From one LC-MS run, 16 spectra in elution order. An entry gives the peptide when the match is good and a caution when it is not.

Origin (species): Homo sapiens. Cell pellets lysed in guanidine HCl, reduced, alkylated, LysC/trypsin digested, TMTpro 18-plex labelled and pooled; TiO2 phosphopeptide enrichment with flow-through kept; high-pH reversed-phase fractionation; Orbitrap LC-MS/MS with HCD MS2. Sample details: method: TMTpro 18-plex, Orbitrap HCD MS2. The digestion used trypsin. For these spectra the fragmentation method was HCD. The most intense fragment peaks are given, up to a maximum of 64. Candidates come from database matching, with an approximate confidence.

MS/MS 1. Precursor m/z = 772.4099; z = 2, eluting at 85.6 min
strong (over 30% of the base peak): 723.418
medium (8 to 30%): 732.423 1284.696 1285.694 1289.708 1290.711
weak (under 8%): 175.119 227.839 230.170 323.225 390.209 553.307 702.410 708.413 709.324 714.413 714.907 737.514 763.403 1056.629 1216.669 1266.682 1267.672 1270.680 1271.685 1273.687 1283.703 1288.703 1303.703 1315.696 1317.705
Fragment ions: [(175.119, "y1"), (390.209, "y4"), (737.514, "b1"), (709.324, "y7-H3PO4"), (1056.629, "b4-H3PO4"), (723.418, "precursor-H3PO4++"), (763.403, "precursor-H2O++")]
Proposed peptide: (tmtpro)-K(tmtpro)SYS(ph)GGTR
Match confidence: tentative
Other possibilities: (tmtpro)-K(tmtpro)S(ph)YSGGTR - doubtful
The doubt is over which residue is modified.
Species: Homo sapiens

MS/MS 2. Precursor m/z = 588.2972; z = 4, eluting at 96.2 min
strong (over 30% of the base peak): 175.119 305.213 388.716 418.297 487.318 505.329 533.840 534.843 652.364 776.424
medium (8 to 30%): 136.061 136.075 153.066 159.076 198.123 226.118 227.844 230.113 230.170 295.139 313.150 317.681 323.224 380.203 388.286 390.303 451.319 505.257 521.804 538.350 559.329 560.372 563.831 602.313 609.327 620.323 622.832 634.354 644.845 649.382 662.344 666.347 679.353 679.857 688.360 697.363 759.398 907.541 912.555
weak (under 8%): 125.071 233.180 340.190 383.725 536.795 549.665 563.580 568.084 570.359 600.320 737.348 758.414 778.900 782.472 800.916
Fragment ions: [(175.119, "y1"), (340.190, "y5++"), (776.424, "y6"), (388.716, "y6++"), (737.348, "y13++"), (418.297, "b1"), (505.329, "b2"), (652.364, "b3"), (662.344, "y5-NH3"), (759.398, "y6-NH3"), (380.203, "y6-NH3++"), (609.327, "y11-H3PO4++"), (644.845, "y12-H3PO4++"), (688.360, "y13-H3PO4++"), (800.916, "y15-H3PO4++"), (487.318, "b2-H2O"), (634.354, "b3-H2O"), (390.303, "a1"), (159.076, "SA internal"), (198.123, "PQ-CO internal"), (226.118, "PQ internal"), (230.113, "SAA internal"), (295.139, "PQS-H2O internal"), (313.150, "PQS internal"), (602.313, "PPHNR internal"), (305.213, "intact tag")]
Proposed peptide: (tmtpro)-LSM(ox)PQSAAVSTT(ph)PPHNRR
Match confidence: tentative
Other possibilities: (tmtpro)-LSM(ox)PQSAAVS(ph)TTPPHNRR - doubtful; (tmtpro)-LSM(ox)PQSAAVST(ph)TPPHNRR - doubtful
The doubt is over which residue is modified.
Species: Homo sapiens

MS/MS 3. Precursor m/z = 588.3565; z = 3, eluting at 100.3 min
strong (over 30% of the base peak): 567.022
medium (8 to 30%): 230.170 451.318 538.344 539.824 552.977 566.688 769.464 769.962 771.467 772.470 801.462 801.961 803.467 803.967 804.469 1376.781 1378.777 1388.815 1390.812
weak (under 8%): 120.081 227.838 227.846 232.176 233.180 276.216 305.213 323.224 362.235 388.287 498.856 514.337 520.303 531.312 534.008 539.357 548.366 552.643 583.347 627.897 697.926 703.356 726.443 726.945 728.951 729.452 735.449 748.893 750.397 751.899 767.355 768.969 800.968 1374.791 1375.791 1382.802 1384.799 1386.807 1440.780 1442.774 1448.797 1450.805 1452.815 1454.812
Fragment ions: [(451.318, "y1"), (498.856, "y3++"), (627.897, "y5++"), (362.235, "b1"), (767.355, "b4"), (1384.799, "y6-NH3"), (703.356, "b4-CH4SO"), (567.022, "precursor-CH4SO+++"), (305.213, "intact tag")]
Proposed peptide: (tmtpro)-GM(ox)EELK(tmtpro)K(tmtpro)
Match confidence: fairly confident
Mods: a TMTpro tag on the N-terminus, oxidation on M2, a TMTpro tag on K6 and a TMTpro tag on K7 | Theoretical neutral mass: 1762.0480 Da | Precursor mass error: -0.2 ppm | Share of listed intensity explained: 26% | Bond coverage: 4 of 6 | Species: Homo sapiens

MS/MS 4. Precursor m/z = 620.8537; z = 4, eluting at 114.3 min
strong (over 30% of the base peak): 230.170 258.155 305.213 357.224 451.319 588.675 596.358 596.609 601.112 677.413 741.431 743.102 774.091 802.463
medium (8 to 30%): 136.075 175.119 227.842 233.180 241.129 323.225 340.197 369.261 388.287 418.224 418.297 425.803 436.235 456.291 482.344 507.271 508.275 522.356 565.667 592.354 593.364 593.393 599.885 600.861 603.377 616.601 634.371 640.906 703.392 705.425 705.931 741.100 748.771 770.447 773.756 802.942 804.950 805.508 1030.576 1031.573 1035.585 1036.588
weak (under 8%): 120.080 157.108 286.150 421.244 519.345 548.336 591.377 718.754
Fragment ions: [(451.319, "y1"), (522.356, "y2"), (369.261, "b1++"), (425.803, "b2++"), (482.344, "b3++"), (640.906, "b6++"), (705.425, "b7++"), (565.667, "b9+++"), (596.358, "precursor-H3PO4++++"), (616.601, "precursor-NH3++++"), (305.213, "intact tag"), (596.609, "precursor-H3PO4++++ M+1"), (705.931, "b7++ M+1")]
Proposed peptide: (tmtpro)-K(tmtpro)LITSEEERS(ph)PAK(tmtpro)
Match confidence: fairly confident
Mods: a TMTpro tag on the N-terminus, a TMTpro tag on K1, phosphorylation on S10 and a TMTpro tag on K13 | Theoretical neutral mass: 2479.3869 Da | Precursor mass error: -0.5 ppm | Share of listed intensity explained: 25% | Bond coverage: 8 of 12 | Species: Homo sapiens

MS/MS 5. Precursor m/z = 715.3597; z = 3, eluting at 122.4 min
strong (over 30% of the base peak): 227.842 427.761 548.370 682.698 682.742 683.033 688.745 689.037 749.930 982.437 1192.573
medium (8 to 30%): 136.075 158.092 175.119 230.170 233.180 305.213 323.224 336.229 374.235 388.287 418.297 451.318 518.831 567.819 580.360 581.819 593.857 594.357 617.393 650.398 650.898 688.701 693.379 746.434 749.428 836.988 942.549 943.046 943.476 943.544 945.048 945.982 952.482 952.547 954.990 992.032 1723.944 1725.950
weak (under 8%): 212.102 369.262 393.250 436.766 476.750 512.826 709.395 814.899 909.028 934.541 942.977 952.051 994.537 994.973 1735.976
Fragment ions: [(175.119, "y1"), (982.437, "y8"), (1192.573, "y10"), (418.297, "b1"), (336.229, "b3++"), (393.250, "b4++"), (952.482, "b5"), (476.750, "b5++"), (581.819, "b7++"), (158.092, "y1-NH3"), (814.899, "y14-H3PO4++"), (427.761, "b5-H3PO4++"), (682.698, "precursor-H3PO4+++"), (136.075, "immonium Y"), (305.213, "intact tag"), (683.033, "precursor-H3PO4+++ M+1")]
Proposed peptide: (tmtpro)-IPRNS(ph)PLPNC(cam)TYATR
Match confidence: fairly confident
Mods: a TMTpro tag on the N-terminus, phosphorylation on S5 and carbamidomethylation on C10 | Theoretical neutral mass: 2143.0570 Da | Precursor mass error: +0.1 ppm | Share of listed intensity explained: 34% | Bond coverage: 6 of 14 | Species: Homo sapiens

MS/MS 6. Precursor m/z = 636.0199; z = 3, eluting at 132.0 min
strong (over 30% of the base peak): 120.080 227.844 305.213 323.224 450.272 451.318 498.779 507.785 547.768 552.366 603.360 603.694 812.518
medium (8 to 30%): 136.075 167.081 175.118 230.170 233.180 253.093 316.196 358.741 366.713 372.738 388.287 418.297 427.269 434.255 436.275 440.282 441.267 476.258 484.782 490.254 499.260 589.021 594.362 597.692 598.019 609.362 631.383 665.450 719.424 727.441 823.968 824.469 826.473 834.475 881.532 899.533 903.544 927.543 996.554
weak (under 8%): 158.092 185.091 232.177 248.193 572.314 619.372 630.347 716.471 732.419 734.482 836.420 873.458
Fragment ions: [(451.318, "y1"), (552.366, "y2"), (665.450, "y3"), (812.518, "y4"), (927.543, "y5"), (490.254, "b5++"), (547.768, "b6++"), (631.383, "b3-H3PO4"), (316.196, "b3-H3PO4++"), (372.738, "b4-H3PO4++"), (881.532, "b5-H3PO4"), (441.267, "b5-H3PO4++"), (996.554, "b6-H3PO4"), (498.779, "b6-H3PO4++"), (572.314, "b7-H3PO4++"), (603.360, "precursor-H3PO4+++"), (630.347, "precursor-NH3+++"), (120.080, "immonium F"), (305.213, "intact tag"), (603.694, "precursor-H3PO4+++ M+1")]
Proposed peptide: (tmtpro)-RTS(ph)IHDFLTK(tmtpro)
Match confidence: leaning
Other possibilities: (tmtpro)-RT(ph)SIHDFLTK(tmtpro) - doubtful
The doubt is over which residue is modified.
Species: Homo sapiens

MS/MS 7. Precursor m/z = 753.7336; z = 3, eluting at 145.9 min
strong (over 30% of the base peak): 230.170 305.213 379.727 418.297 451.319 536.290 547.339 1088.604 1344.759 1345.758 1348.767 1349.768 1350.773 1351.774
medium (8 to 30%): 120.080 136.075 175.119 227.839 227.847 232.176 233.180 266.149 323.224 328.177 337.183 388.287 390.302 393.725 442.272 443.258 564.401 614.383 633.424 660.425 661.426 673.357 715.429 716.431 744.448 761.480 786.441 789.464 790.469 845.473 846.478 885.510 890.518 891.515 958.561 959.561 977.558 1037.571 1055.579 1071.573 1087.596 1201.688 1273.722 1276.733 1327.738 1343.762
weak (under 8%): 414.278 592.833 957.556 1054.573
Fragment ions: [(451.319, "y1"), (564.401, "y2"), (442.272, "b1"), (673.357, "b4"), (337.183, "b4++"), (786.441, "b5"), (393.725, "b5++"), (885.510, "b6"), (443.258, "b6++"), (1071.573, "b8"), (536.290, "b8++"), (592.833, "b9++"), (633.424, "y3-H3PO4"), (761.480, "y4-H3PO4"), (890.518, "y5-H3PO4"), (977.558, "y6-H3PO4"), (328.177, "b4-H2O++"), (414.278, "a1"), (305.213, "intact tag")]
Proposed peptide: (tmtpro)-HSSGIVADLSEQS(ph)LK(tmtpro)
Match confidence: confident
Mods: a TMTpro tag on the N-terminus, phosphorylation on S13 and a TMTpro tag on K15 | Theoretical neutral mass: 2258.1805 Da | Precursor mass error: -0.7 ppm | Share of listed intensity explained: 29% | Bond coverage: 8 of 14 | Species: Homo sapiens
Probably co-isolated: (tmtpro)-IELETYK(tmtpro), charge 2, m/z 752.45; its peaks: b2 547.339, y2 614.383, b3 660.425, y3 715.429, b4 789.464, y5 957.556

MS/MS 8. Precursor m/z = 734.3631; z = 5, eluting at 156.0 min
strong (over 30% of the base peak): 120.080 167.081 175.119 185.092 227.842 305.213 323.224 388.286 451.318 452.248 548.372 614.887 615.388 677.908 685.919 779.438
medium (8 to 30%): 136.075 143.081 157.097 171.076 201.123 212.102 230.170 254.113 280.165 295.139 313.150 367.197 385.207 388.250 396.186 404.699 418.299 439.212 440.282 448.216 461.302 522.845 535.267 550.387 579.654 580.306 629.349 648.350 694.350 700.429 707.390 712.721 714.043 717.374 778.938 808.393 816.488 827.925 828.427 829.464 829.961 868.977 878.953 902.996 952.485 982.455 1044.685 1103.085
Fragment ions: [(175.119, "y1"), (1044.685, "y7"), (522.845, "y7++"), (614.887, "y9++"), (827.925, "y13++"), (452.248, "b1"), (580.306, "b2"), (694.350, "b3"), (808.393, "b4"), (982.455, "b6"), (677.908, "y11-H3PO4++"), (778.938, "y13-H3PO4++"), (829.464, "y14-H3PO4++"), (902.996, "y15-H3PO4++"), (295.139, "PNT-H2O internal"), (313.150, "PNT internal"), (385.207, "SPSI internal"), (120.080, "immonium F"), (305.213, "intact tag"), (615.388, "y9++ M+1"), (779.438, "y13-H3PO4++ M+1"), (828.427, "y13++ M+1"), (829.961, "y14-H3PO4++ M+1")]
Proposed peptide: (tmtpro)-M(ox)QNNSSPSISPNTSFTSDGS(ph)PSPLGGIK(tmtpro)R
Match confidence: fairly confident
Mods: a TMTpro tag on the N-terminus, oxidation on M1, phosphorylation on S20 and a TMTpro tag on K28 | Theoretical neutral mass: 3666.7846 Da | Precursor mass error: -1.5 ppm | Share of listed intensity explained: 43% | Bond coverage: 9 of 28 | Species: Homo sapiens

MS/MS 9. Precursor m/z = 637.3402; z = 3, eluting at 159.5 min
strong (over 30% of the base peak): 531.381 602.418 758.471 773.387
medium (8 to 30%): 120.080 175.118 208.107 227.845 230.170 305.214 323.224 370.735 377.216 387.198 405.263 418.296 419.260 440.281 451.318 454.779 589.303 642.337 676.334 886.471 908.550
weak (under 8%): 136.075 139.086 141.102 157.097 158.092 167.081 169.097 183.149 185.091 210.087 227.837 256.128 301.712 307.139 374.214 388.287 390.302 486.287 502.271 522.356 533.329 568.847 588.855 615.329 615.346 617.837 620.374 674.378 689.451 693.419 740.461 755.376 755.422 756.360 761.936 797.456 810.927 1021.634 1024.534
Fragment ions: [(175.118, "y1"), (374.214, "y3"), (502.271, "y5"), (589.303, "y6"), (676.334, "y7"), (773.387, "y8"), (387.198, "y8++"), (886.471, "y9"), (418.296, "b1"), (531.381, "b2"), (602.418, "b3"), (689.451, "b4"), (1024.534, "b7"), (158.092, "y1-NH3"), (755.376, "y8-H2O"), (756.360, "y8-NH3"), (758.471, "b5-H3PO4"), (390.302, "a1"), (141.102, "PA-CO internal"), (157.097, "PS-CO internal"), (167.081, "PS-H2O internal"), (169.097, "PA internal"), (185.091, "PS internal"), (305.214, "intact tag")]
Proposed peptide: (tmtpro)-LLASS(ph)PALPSSGAQAR
Match confidence: confident
Mods: a TMTpro tag on the N-terminus and phosphorylation on S5 | Theoretical neutral mass: 1908.9995 Da | Precursor mass error: -0.4 ppm | Share of listed intensity explained: 57% | Bond coverage: 11 of 15 | Species: Homo sapiens

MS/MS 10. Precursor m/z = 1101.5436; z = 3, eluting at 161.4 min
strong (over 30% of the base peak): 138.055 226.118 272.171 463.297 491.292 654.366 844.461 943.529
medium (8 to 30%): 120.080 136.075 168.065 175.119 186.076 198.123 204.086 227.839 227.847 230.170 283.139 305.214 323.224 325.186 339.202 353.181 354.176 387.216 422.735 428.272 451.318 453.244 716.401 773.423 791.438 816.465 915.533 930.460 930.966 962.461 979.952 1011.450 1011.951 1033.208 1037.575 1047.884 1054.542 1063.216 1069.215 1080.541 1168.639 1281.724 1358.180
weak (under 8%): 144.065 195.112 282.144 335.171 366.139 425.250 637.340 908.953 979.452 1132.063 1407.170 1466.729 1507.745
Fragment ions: [(175.119, "y1"), (272.171, "y2"), (428.272, "y3"), (654.366, "y5"), (1011.450, "y18++"), (491.292, "b1"), (716.401, "b3"), (773.423, "b4"), (844.461, "b5"), (943.529, "b6"), (1168.639, "b8"), (1281.724, "b9"), (637.340, "y5-NH3"), (962.461, "y18-H3PO4++"), (979.452, "y18-CH4SO++"), (463.297, "a1"), (816.465, "a5"), (915.533, "a6"), (195.112, "PP internal"), (198.123, "PQ-CO internal"), (226.118, "PQ internal"), (282.144, "PPS internal"), (283.139, "PQG internal"), (325.186, "VPQ internal"), (339.202, "PQL internal"), (353.181, "PPSA internal"), (354.176, "PQGA internal"), (453.244, "PQGAV internal"), (305.214, "intact tag"), (979.952, "y18-CH4SO++ M+1"), (1011.951, "y18++ M+1")]
Proposed peptide: (tmtpro)-WPQGAVPQLPPSAPATSEM(ox)TTT(ph)PERPR
Match confidence: tentative
Other possibilities: (tmtpro)-WPQGAVPQLPPSAPATS(ph)EM(ox)TTTPERPR - doubtful; (tmtpro)-WPQGAVPQLPPS(ph)APATSEM(ox)TTTPERPR - doubtful; (tmtpro)-WPQGAVPQLPPSAPATSEM(ox)TT(ph)TPERPR - doubtful
The doubt is over which residue is modified.

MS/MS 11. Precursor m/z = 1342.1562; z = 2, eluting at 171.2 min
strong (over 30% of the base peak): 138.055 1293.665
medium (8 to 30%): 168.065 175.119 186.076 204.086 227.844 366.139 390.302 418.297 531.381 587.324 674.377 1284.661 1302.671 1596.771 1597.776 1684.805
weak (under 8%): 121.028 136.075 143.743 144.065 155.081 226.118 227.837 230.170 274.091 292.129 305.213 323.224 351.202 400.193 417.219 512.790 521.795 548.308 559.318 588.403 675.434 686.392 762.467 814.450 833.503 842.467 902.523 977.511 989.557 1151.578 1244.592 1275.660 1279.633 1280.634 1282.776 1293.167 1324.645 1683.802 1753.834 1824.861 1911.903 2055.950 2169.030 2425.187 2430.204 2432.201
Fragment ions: [(175.119, "y1"), (417.219, "y3"), (587.324, "y5"), (686.392, "y6"), (814.450, "y7"), (977.511, "y8"), (1151.578, "y10"), (1279.633, "y11"), (1596.771, "y14"), (1683.802, "y15"), (418.297, "b1"), (531.381, "b2"), (588.403, "b3"), (675.434, "b4"), (762.467, "b5"), (833.503, "b6"), (400.193, "y3-NH3"), (902.523, "b7-H3PO4"), (989.557, "b8-H3PO4"), (390.302, "a1"), (1293.167, "precursor-H3PO4++"), (136.075, "immonium Y"), (305.213, "intact tag"), (1280.634, "y11 M+1"), (1597.776, "y14 M+1")]
Proposed peptide: (tmtpro)-LLGSSAS(ph)SPGYQSSYQVGINQR
Match confidence: fairly confident
Other possibilities: (tmtpro)-LLGSSASS(ph)PGYQSSYQVGINQR - doubtful
The doubt is over which residue is modified.
Mods: a TMTpro tag on the N-terminus and phosphorylation on S7 | Theoretical neutral mass: 2682.2975 Da | Precursor mass error: +0.1 ppm | Share of listed intensity explained: 31% | Bond coverage: 16 of 21 | Species: Homo sapiens

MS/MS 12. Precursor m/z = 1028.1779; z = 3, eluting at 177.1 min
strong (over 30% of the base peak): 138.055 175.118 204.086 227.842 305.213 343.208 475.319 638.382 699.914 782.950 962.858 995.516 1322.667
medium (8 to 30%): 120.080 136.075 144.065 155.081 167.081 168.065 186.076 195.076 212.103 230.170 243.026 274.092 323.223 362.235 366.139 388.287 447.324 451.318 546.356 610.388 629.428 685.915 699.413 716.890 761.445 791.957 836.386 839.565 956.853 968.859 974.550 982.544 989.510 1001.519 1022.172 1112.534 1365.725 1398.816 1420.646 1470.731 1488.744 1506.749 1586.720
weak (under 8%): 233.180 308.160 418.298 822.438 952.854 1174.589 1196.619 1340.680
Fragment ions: [(175.118, "y1"), (343.208, "y3"), (1420.646, "y12"), (362.235, "b1"), (475.319, "b2"), (638.382, "b3"), (1398.816, "b8"), (699.914, "b8++"), (836.386, "y8-H3PO4"), (1112.534, "y10-H3PO4"), (1322.667, "y12-H3PO4"), (1586.720, "y14-H3PO4"), (782.950, "b10-H3PO4++"), (447.324, "a2"), (610.388, "a3"), (995.516, "precursor-H3PO4+++"), (1022.172, "precursor-H2O+++"), (761.445, "PGSSK(tmtpro) internal"), (136.075, "immonium Y"), (305.213, "intact tag")]
Proposed peptide: (tmtpro)-GLYPGSSK(tmtpro)PS(ph)PIYISSYSS(ph)PAR
Match confidence: tentative
Other possibilities: (tmtpro)-GLYPGSSK(tmtpro)PS(ph)PIYIS(ph)SYSSPAR - doubtful; (tmtpro)-GLYPGSSK(tmtpro)PS(ph)PIYISS(ph)YSSPAR - doubtful; (tmtpro)-GLYPGSSK(tmtpro)PS(ph)PIYISSYS(ph)SPAR - doubtful
The doubt is over which residue is modified.
Species: Homo sapiens

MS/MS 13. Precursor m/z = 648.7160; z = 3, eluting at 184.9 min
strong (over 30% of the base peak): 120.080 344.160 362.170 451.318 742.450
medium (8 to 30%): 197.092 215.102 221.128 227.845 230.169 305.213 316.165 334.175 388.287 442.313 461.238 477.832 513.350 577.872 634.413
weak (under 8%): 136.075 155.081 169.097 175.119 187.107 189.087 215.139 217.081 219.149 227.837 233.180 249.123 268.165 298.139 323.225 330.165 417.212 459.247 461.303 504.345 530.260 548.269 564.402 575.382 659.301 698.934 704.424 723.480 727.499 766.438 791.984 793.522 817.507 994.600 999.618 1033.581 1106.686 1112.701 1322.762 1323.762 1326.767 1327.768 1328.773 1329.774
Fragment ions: [(451.318, "y1"), (442.313, "y2++"), (477.832, "y3++"), (513.350, "y4++"), (577.872, "y5++"), (634.413, "y6++"), (698.934, "y7++"), (742.450, "y8++"), (791.984, "y9++"), (215.102, "b2"), (362.170, "b3"), (461.238, "b4"), (548.269, "b5"), (197.092, "b2-H2O"), (344.160, "b3-H2O"), (530.260, "b5-H2O"), (659.301, "b6-H2O"), (187.107, "a2"), (334.175, "a3"), (189.087, "SE-CO internal"), (217.081, "SE internal"), (221.128, "TF-CO internal"), (249.123, "TF internal"), (330.165, "SEL internal"), (504.345, "AK(tmtpro) internal"), (575.382, "AAK(tmtpro) internal"), (704.424, "EAAK(tmtpro) internal"), (120.080, "immonium F"), (305.213, "intact tag")]
Proposed peptide: (ac)-ATFVSELEAAK(tmtpro)K(tmtpro)
Match confidence: confident
Mods: acetylation on the N-terminus, a TMTpro tag on K11 and a TMTpro tag on K12 | Theoretical neutral mass: 1943.1225 Da | Precursor mass error: +1.9 ppm | Share of listed intensity explained: 79% | Bond coverage: 10 of 11 | Species: Homo sapiens

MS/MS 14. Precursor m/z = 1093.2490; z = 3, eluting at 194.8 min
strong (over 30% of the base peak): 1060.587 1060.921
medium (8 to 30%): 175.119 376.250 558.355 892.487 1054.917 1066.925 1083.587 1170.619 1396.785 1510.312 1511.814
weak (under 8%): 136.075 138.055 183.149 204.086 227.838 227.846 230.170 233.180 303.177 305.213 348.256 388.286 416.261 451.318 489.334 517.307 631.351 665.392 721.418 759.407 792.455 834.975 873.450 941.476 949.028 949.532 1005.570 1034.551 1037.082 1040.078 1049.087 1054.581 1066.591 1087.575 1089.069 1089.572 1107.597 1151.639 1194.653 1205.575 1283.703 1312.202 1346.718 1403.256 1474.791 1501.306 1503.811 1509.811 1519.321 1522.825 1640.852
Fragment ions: [(175.119, "y1"), (303.177, "y2"), (416.261, "y3"), (517.307, "y4"), (631.351, "y5"), (759.407, "y6"), (873.450, "y7"), (1083.587, "y9"), (1170.619, "y10"), (1283.703, "y11"), (1396.785, "y12"), (1511.814, "y13"), (1640.852, "y14"), (1037.082, "y15++"), (1194.653, "y18++"), (376.250, "b1"), (489.334, "b2"), (1205.575, "b8"), (941.476, "b11++"), (558.355, "b3-H3PO4"), (721.418, "b4-H3PO4"), (792.455, "b5-H3PO4"), (1107.597, "b8-H3PO4"), (834.975, "b10-H3PO4++"), (892.487, "b11-H3PO4++"), (949.028, "b12-H3PO4++"), (1005.570, "b13-H3PO4++"), (1049.087, "b14-H3PO4++"), (1089.069, "b14-H2O++"), (1089.572, "b14-NH3++"), (348.256, "a1"), (1060.587, "precursor-H3PO4+++"), (1087.575, "precursor-NH3+++"), (136.075, "immonium Y"), (305.213, "intact tag"), (949.532, "b12-H3PO4++ M+1"), (1060.921, "precursor-H3PO4+++ M+1")]
Proposed peptide: (tmtpro)-ALS(ph)YASLDK(tmtpro)EDLLSPINQNTLQR
Match confidence: confident
Mods: a TMTpro tag on the N-terminus, phosphorylation on S3 and a TMTpro tag on K9 | Theoretical neutral mass: 3276.7252 Da | Precursor mass error: -0.0 ppm | Share of listed intensity explained: 75% | Bond coverage: 17 of 22 | Species: Homo sapiens

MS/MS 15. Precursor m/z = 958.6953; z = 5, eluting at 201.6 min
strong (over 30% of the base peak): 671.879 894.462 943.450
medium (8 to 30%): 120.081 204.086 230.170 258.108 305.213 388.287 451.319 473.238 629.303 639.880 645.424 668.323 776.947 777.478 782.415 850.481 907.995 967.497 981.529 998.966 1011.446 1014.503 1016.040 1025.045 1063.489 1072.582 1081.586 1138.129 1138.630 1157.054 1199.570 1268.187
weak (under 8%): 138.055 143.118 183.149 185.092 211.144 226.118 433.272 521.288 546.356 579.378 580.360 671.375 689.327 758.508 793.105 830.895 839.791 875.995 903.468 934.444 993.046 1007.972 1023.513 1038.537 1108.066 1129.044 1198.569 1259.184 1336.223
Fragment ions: [(451.319, "y1"), (579.378, "y2"), (777.478, "y4"), (830.895, "y11++"), (943.450, "y13++"), (629.303, "y13+++"), (1007.972, "y14++"), (1157.054, "y17++"), (521.288, "b2"), (668.323, "b3"), (671.879, "b6++"), (776.947, "b8++"), (850.481, "b9++"), (907.995, "b10++"), (981.529, "b11++"), (1025.045, "b12++"), (1081.586, "b13++"), (1138.129, "b14++"), (894.462, "y13-H3PO4++"), (934.444, "y13-H2O++"), (998.966, "y14-H2O++"), (1063.489, "y15-NH3++"), (1108.066, "y17-H3PO4++"), (1198.569, "y18-H2O++"), (1016.040, "b12-H2O++"), (1072.582, "b13-H2O++"), (1259.184, "b17-NH3++"), (183.149, "PL-CO internal"), (211.144, "PL internal"), (226.118, "PQ internal"), (258.108, "QE internal"), (473.238, "PLFD internal"), (120.081, "immonium F"), (305.213, "intact tag"), (1138.630, "b14++ M+1")]
Proposed peptide: (tmtpro)-SEM(ox)IEK(tmtpro)PLFDFSLITTGIQEPQTDETRNS(ph)PTQK(tmtpro)
Match confidence: leaning
Other possibilities: (tmtpro)-SEM(ox)IEK(tmtpro)PLFDFSLITTGIQEPQT(ph)DETRNSPTQK(tmtpro) - doubtful; (tmtpro)-SEM(ox)IEK(tmtpro)PLFDFSLITTGIQEPQTDET(ph)RNSPTQK(tmtpro) - doubtful
The doubt is over which residue is modified.
Species: Homo sapiens

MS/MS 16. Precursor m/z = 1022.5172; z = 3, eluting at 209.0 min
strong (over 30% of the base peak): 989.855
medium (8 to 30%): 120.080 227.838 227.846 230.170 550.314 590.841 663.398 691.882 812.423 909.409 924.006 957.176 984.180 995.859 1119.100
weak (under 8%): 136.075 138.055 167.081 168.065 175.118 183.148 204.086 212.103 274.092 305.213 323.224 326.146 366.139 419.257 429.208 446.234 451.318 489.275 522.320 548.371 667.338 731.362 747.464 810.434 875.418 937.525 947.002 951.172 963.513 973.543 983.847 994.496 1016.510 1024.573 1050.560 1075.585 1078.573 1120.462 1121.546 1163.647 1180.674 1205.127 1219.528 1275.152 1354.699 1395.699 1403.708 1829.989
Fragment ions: [(175.118, "y1"), (489.275, "y5"), (812.423, "y8"), (1180.674, "y11"), (590.841, "y11++"), (924.006, "y17++"), (973.543, "y18++"), (1075.585, "y20++"), (1119.100, "y21++"), (1205.127, "y23++"), (419.257, "b1"), (1120.462, "b8"), (1219.528, "b9"), (1050.560, "y10-NH3"), (1163.647, "y11-NH3"), (1829.989, "y17-NH3"), (1275.152, "y25-H3PO4++"), (731.362, "b5-H3PO4"), (875.418, "b7-H3PO4"), (1121.546, "b9-H3PO4"), (1078.573, "b18-H3PO4++"), (989.855, "precursor-H3PO4+++"), (1016.510, "precursor-H2O+++"), (212.103, "PN internal"), (326.146, "PNN internal"), (667.338, "PNNILD internal"), (120.080, "immonium F"), (305.213, "intact tag")]
Proposed peptide: (tmtpro)-NAS(ph)GDSGFVPNNILDIVRPPESGLGR
Match confidence: fairly confident
Mods: a TMTpro tag on the N-terminus and phosphorylation on S3 | Theoretical neutral mass: 3064.5304 Da | Precursor mass error: -0.2 ppm | Share of listed intensity explained: 54% | Bond coverage: 10 of 25 | Species: Homo sapiens